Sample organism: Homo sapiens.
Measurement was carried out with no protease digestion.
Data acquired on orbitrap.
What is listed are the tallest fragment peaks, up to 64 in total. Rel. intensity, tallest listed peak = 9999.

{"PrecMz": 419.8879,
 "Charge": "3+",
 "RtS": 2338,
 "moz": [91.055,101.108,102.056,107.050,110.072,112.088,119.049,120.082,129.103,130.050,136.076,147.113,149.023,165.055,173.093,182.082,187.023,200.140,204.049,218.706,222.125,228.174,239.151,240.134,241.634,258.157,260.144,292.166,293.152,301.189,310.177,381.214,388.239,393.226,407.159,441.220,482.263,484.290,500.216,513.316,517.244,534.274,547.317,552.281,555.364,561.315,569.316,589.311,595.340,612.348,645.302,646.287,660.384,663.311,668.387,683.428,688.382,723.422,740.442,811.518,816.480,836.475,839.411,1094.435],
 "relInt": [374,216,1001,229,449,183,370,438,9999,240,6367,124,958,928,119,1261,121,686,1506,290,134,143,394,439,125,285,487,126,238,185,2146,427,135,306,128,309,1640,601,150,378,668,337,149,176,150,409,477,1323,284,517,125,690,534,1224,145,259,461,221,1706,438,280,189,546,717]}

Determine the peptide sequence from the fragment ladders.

Precursor: m/z 419.8879; charge: 3+; neutral mass: 1256.642 Da.

Series: y; read from: C-terminus; start: water plus a proton (19.018):
y1 182.082: +163.064 = Y
y2 310.177: +128.095 = K
y3 381.214: +71.037 = A
y4 482.263: +101.049 = T
y5 595.340: +113.077 = L/I
From: last y ion; to: whole peptide (MH+); difference: 662.31 = an unread stretch

The b ions, taken from the N-terminus, build up from a proton (1.007):
b? 534.274: +533.267 = an unread stretch
b? 663.311: +129.037 = E

These steps get as far as [533.267 Da]ELTAKY, leaving the gaps open. L is written for L/I.

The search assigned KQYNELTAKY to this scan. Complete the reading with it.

- KQYN: calculated 533.260, observed 533.267
Whole peptide: calculated 1256.640 Da, measured 1256.642.

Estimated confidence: 0.99
Annotation: {"imm Y": 136.076, "y2": 310.177, "y4": 482.263, "y1": 182.082, "b5": 663.311, "imm E": 102.056, "b5-NH3": 646.287, "b4-NH3": 517.244, "b2-NH3": 240.134, "y3": 381.214, "b2-H2O": 239.151, "b4": 534.274, "y5": 595.340, "y2-NH3": 293.152, "a1": 101.108, "internal TAK": 301.189, "internal YNE": 407.159, "y2-H2O": 292.166, "b5-H2O": 645.302, "y4²⁺": 241.634}
Looks chimeric with: RTYPAVKMKY [z=3] - b2 258.157, y3 441.220, y4 569.316, b5 589.311, b6 688.382, b7 816.480, y7 836.475